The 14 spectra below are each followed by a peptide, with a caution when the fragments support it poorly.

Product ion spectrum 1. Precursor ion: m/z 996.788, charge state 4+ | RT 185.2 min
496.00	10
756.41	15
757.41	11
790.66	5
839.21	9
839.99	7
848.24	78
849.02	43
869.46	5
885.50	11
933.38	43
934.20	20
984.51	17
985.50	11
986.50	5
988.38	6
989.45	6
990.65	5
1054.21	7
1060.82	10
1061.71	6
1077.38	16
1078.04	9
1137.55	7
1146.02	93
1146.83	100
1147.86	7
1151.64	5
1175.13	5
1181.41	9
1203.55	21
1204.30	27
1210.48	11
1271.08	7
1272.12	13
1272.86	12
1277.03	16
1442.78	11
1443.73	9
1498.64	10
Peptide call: [TMT6plex]-QSPVDIDTGTAQHDPSLQPLLIC[Carbamidomethyl]YDK[TMT6plex]VASK[TMT6plex]
Probability: 0.90
Explained intensity: 45%
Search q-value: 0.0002
Measured neutral mass: 3983.123 Da
Fragment annotation:
- 496.00: y5++
- 933.38: y12++
- 1146.02: y16++
- 1272.12: y18++
- 756.41: b5
- 869.46: b6
- 984.51: b7
- 1442.78: b12
- 790.66: b13++
- 1060.82: b18++
- 848.24: b14++ or y18+++
- 985.50: b7 isotope
- 1443.73: b12 isotope

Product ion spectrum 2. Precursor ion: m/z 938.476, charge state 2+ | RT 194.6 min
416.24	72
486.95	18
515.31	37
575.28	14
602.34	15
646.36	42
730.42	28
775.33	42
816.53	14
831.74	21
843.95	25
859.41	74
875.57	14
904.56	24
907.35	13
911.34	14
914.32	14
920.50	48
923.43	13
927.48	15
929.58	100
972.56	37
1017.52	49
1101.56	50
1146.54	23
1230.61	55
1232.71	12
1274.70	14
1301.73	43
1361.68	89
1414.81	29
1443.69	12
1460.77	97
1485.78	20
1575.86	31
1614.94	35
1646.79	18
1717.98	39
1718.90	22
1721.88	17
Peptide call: [TMT6plex]-ADVSQELEEALAESR
Probability: 0.99
Explained intensity: 76%
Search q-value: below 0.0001
Measured neutral mass: 1874.937 Da
Fragment annotation:
- 575.28: y5
- 646.36: y6
- 775.33: y7
- 904.56: y8
- 1017.52: y9
- 1146.54: y10
- 1274.70: y11
- 1361.68: y12
- 1460.77: y13
- 1575.86: y14
- 416.24: b2
- 515.31: b3
- 602.34: b4
- 730.42: b5
- 859.41: b6
- 972.56: b7
- 1101.56: b8
- 1230.61: b9
- 1301.73: b10
- 1414.81: b11
- 1485.78: b12
- 1614.94: b13
- 1443.69: y13-NH3
- 929.58: parent-H2O++

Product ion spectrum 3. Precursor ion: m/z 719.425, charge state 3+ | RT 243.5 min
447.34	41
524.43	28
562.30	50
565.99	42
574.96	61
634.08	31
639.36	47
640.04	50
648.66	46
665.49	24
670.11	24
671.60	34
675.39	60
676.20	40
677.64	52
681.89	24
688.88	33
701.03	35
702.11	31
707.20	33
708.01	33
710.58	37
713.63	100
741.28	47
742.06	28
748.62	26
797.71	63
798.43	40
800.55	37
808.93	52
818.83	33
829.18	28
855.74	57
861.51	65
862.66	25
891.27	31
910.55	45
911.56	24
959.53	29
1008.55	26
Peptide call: [TMT6plex]-LLPMLIHTFWIDAK[TMT6plex]
Probability: 0.99
Explained intensity: 46%
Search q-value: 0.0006
Measured neutral mass: 2155.253 Da
Fragment annotation:
- 447.34: y2
- 562.30: y3
- 675.39: y4
- 861.51: y5
- 1008.55: y6
- 910.55: b6
- 524.43: b7++
- 574.96: b8++
- 648.66: b9++
- 741.28: b10++
- 798.43: b11++
- 855.74: b12++
- 891.27: b13++
- 713.63: parent-H2O+++
- 862.66: y5 isotope
- 911.56: b6 isotope

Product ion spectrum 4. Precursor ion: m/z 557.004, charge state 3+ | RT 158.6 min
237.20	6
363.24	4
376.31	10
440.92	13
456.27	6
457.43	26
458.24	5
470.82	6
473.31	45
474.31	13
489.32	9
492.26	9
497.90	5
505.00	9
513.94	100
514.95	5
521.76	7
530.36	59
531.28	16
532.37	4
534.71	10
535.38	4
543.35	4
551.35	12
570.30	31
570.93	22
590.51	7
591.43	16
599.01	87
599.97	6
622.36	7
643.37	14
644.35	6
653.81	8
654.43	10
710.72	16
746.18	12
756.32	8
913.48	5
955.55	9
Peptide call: [TMT6plex]-AQELNQLLGPK[TMT6plex]
Probability: 0.99
Explained intensity: 70%
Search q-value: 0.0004
Measured neutral mass: 1667.990 Da
Fragment annotation:
- 376.31: y1
- 473.31: y2
- 237.20: y2++
- 530.36: y3
- 643.37: y4
- 913.48: b6
- 457.43: b6++
- 513.94: b7++
- 570.30: b8++
- 599.01: b9++
- 456.27: y2-NH3
- 654.43: b4-NH3
- 505.00: b7-H2O++
- 551.35: parent-H2O+++
- 474.31: y2 isotope
- 531.28: y3 isotope
- 644.35: y4 isotope

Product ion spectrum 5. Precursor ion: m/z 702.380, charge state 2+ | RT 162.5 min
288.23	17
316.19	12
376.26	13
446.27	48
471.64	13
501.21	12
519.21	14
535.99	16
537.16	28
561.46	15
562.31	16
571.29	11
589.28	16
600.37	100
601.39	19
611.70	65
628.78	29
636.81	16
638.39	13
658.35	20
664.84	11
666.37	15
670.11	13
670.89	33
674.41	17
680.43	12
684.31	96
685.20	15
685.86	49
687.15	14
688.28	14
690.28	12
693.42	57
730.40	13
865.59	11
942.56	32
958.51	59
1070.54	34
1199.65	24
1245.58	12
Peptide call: [TMT6plex]-LEEEIDSLAR
Probability: 0.90
Explained intensity: 22%
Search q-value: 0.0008
Measured neutral mass: 1402.745 Da
Fragment annotation:
- 446.27: y4
- 561.46: y5
- 674.41: y6
- 601.39: b3
- 730.40: b4
- 958.51: b6
- 693.42: parent-H2O++

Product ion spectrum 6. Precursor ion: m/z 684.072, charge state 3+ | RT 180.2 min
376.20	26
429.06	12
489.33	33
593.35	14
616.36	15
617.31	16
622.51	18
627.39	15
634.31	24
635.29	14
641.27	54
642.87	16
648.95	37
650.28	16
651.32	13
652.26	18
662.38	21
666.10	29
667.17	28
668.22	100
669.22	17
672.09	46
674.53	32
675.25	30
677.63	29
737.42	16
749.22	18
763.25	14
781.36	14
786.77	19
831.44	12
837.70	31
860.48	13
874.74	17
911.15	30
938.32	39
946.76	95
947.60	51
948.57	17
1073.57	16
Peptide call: [TMT6plex]-TEEELLEIMK[TMT6plex]K[TMT6plex]
Probability: 0.90
Explained intensity: 12%
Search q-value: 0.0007
Measured neutral mass: 2049.194 Da
Fragment annotation:
- 376.20: y1
- 489.33: y4++
- 860.48: y10++
- 831.44: b5
- 1073.57: b7
- 837.70: b10++

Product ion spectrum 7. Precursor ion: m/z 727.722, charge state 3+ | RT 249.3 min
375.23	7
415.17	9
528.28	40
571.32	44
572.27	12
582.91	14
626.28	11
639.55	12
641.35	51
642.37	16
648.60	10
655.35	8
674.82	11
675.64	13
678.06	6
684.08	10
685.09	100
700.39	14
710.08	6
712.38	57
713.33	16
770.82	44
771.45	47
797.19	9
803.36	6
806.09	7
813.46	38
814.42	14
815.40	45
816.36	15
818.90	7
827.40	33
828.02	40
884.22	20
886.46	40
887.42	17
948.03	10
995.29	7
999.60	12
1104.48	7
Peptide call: [Acetyl]-MLQLIATPSNALADEPVSIR
Probability: 0.99
Explained intensity: 82%
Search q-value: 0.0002
Measured neutral mass: 2180.144 Da
Fragment annotation:
- 375.23: y3
- 571.32: y5
- 700.39: y6
- 815.40: y7
- 886.46: y8
- 999.60: y9
- 685.09: y13++
- 770.82: y15++
- 827.40: y16++
- 884.22: y17++
- 948.03: y18++
- 415.17: b3
- 528.28: b4
- 641.35: b5
- 712.38: b6
- 813.46: b7
- 648.60: b12++
- 684.08: b13++
- 806.09: b15++
- 582.91: b11-H2O++
- 639.55: b12-H2O++
- 674.82: b13-H2O++
- 797.19: b15-H2O++
- 572.27: y5 isotope
- 642.37: b5 isotope
- 713.33: b6 isotope
- 814.42: b7 isotope
- 816.36: y7 isotope
- 887.42: y8 isotope

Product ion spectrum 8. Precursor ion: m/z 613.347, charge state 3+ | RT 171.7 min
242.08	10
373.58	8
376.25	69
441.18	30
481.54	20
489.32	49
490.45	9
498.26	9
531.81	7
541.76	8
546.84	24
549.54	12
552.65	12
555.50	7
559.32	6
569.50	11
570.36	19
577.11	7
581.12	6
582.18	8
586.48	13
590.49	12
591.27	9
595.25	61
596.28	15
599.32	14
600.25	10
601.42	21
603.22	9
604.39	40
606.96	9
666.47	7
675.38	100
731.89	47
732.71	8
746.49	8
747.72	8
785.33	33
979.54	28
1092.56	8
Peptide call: [TMT6plex]-ELNYTELQELK[TMT6plex]
Probability: 0.99
Explained intensity: 50%
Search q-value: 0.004
Measured neutral mass: 1837.019 Da
Fragment annotation:
- 376.25: y1
- 489.32: y2
- 746.49: y4
- 586.48: b3
- 979.54: b6
- 1092.56: b7
- 546.84: b7++
- 675.38: b9++
- 731.89: b10++
- 601.42: y3-NH3
- 481.54: b6-H2O++
- 666.47: b9-H2O++

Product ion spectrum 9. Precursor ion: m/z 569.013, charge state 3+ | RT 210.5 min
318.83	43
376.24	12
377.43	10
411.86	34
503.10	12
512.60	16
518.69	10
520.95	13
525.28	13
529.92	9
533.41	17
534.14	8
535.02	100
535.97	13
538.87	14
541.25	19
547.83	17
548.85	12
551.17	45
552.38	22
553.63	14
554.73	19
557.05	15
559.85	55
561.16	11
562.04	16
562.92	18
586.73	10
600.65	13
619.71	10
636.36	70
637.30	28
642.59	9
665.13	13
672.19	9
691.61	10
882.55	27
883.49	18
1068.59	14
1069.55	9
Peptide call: [TMT6plex]-QALLDIADLFK[TMT6plex]
Probability: 0.35
Not ruled out: [TMT6plex]-AILNLQWPYK[TMT6plex] with an M+1 precursor (0.30)
Measured neutral mass: 1704.017 Da
Fragment annotation, taking the likeliest candidate:
- 376.24: y1
- 636.36: y3
- 318.83: y3++
- 411.86: y5++
- 535.02: b8++
- 525.28: b3-NH3
- 637.30: y3 isotope

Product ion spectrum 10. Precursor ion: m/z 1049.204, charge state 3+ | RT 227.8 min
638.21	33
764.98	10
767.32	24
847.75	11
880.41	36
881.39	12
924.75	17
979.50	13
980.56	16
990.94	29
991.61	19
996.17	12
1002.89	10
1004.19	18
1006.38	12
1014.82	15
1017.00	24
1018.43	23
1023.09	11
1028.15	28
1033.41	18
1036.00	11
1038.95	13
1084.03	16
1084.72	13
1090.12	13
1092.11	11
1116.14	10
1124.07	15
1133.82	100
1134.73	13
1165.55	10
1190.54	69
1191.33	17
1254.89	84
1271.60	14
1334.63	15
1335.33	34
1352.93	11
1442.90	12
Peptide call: [TMT6plex]-HGILATQVVALTLM[Oxidation]TADGEVLEC[Carbamidomethyl]SESR
Probability: 0.90
Explained intensity: 53%
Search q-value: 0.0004
Measured neutral mass: 3144.590 Da
Fragment annotation:
- 638.21: y5
- 767.32: y6
- 880.41: y7
- 979.50: y8
- 1165.55: y10
- 847.75: b14++
- 1084.03: b19++
- 1133.82: b20++
- 1190.54: b21++
- 1254.89: b22++
- 1442.90: b25++
- 764.98: b13-H2O++
- 924.75: b16-H2O++
- 1334.63: b23++ or y12-NH3
- 881.39: y7 isotope

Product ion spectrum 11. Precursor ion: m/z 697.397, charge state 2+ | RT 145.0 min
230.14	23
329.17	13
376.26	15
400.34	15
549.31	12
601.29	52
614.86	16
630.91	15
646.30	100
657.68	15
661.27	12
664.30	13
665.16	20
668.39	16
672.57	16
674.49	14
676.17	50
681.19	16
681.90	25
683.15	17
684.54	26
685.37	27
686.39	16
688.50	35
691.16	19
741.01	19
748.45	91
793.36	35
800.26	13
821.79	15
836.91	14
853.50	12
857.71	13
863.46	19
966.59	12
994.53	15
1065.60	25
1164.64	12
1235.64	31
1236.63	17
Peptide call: [TMT6plex]-VAMDFPGAK[TMT6plex]
Probability: 0.99
Explained intensity: 44%
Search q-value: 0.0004
Measured neutral mass: 1392.779 Da
Fragment annotation:
- 376.26: y1
- 601.29: y4
- 748.45: y5
- 863.46: y6
- 994.53: y7
- 1065.60: y8
- 329.17: b1
- 400.34: b2
- 646.30: b4
- 793.36: b5
- 688.50: parent-H2O++

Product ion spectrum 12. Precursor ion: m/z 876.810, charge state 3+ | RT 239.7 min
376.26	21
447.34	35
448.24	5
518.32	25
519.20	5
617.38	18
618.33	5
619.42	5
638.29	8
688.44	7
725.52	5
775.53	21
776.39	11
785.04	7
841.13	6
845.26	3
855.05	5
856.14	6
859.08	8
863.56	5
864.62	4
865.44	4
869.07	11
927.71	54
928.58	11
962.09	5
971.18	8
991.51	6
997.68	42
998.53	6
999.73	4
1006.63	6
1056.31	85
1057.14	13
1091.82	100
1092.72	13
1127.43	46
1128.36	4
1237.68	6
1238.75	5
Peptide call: [TMT6plex]-GFGFPQGAFVTETWVSAVAAK[TMT6plex]
Probability: 0.99
Explained intensity: 87%
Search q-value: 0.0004
Measured neutral mass: 2627.408 Da
Fragment annotation:
- 376.26: y1
- 447.34: y2
- 518.32: y3
- 617.38: y4
- 688.44: y5
- 775.53: y6
- 855.05: y14++
- 638.29: b4
- 863.56: b6
- 991.51: b8
- 1237.68: b10
- 619.42: b10++
- 785.04: b13++
- 927.71: b15++
- 971.18: b16++
- 1006.63: b17++
- 1056.31: b18++
- 1091.82: b19++
- 1127.43: b20++
- 725.52: b12-H2O++
- 869.07: b14-H2O++
- 962.09: b16-H2O++
- 997.68: b17-H2O++
- 448.24: y2 isotope
- 519.20: y3 isotope
- 618.33: y4 isotope
- 776.39: y6 isotope
- 1238.75: b10 isotope

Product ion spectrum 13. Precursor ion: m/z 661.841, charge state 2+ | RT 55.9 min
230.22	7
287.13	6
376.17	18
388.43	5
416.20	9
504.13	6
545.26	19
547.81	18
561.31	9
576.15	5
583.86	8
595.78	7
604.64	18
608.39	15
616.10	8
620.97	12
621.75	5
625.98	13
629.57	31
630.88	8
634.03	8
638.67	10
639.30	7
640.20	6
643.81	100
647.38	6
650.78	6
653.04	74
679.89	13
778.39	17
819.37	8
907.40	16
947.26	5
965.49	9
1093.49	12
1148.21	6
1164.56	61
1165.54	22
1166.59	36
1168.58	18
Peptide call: [TMT6plex]-GEENC[Carbamidomethyl]QK[TMT6plex]
Probability: 0.95
Explained intensity: 27%
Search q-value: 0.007
Measured neutral mass: 1321.667 Da
Fragment annotation:
- 376.17: y1
- 778.39: y4
- 907.40: y5
- 287.13: b1
- 416.20: b2
- 545.26: b3
- 819.37: b5
- 947.26: b6
- 647.38: y3-NH3
- 653.04: parent-H2O++

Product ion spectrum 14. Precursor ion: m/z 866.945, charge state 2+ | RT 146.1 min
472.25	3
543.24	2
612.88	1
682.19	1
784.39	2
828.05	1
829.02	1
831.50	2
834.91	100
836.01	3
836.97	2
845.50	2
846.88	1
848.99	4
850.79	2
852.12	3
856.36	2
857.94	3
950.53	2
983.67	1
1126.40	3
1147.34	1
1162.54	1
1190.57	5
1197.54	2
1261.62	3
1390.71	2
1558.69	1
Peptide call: [TMT6plex]-LEAPSQQWM[Oxidation]ELR
Probability: 0.90
Explained intensity: 9%
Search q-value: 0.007
Measured neutral mass: 1731.875 Da
Fragment annotation:
- 1190.57: y9
- 1261.62: y10
- 472.25: b2
- 857.94: parent-H2O++

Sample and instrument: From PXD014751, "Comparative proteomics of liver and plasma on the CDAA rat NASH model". The sample under study is from Rattus norvegicus. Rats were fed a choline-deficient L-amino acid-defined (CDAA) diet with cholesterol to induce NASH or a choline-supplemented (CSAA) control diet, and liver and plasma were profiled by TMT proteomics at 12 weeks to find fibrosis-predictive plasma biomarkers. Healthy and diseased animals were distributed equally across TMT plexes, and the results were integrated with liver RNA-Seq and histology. Sample details: strain: Han Wistar (RjHan:WI); time: 12 weeks on diet; diet: CDAA and CSAA animals mixed in one TMT plex. The protein sample was treated with trypsin for digestion. Acquired on Orbitrap Fusion Lumos with CID. The fragment scans are low resolution (about ±0.5 m/z).